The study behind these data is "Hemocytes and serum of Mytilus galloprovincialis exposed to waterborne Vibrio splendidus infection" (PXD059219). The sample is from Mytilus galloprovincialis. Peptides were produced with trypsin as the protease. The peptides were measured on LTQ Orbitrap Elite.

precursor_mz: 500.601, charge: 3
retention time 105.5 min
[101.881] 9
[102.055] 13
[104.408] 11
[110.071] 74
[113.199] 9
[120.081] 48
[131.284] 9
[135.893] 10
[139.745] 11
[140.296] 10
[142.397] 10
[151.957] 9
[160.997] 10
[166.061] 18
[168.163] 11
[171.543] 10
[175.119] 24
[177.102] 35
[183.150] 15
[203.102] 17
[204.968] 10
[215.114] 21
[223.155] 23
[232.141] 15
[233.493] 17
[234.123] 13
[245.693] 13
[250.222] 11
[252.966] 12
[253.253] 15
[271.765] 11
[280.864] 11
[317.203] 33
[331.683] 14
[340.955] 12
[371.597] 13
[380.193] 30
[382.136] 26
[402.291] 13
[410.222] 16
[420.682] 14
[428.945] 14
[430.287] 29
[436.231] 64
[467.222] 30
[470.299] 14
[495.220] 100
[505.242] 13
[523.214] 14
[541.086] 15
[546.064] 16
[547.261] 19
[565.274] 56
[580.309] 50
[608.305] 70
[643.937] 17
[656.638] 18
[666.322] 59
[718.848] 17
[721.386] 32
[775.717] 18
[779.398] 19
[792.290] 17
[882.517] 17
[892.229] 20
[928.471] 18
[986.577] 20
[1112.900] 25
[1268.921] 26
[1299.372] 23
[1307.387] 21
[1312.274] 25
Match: LHEDILITEGFGR
Probability: 99%
Modifications: none; Molecular formula: C67H106N18O21; Calculated mass: 1498.7780 Da; Matched intensity: 48%; Organism: Mytilus galloprovincialis; Residues whose order the peaks leave open: L1-E3, G10-F11
Fragment assignments: 102.055 immonium E | 110.071 immonium H | 120.081 immonium F | 175.119 y1 | 215.114 y2-NH3 | 223.155 a2 | 232.141 y2 | 380.193 b3 | 382.136 int. HED | 436.231 y4 | 467.222 a4 | 495.220 b4 | 547.261 y5-H2O | 565.274 y5 | 580.309 a5 | 608.305 b5 | 666.322 y6 | 721.386 b6 | 779.398 y7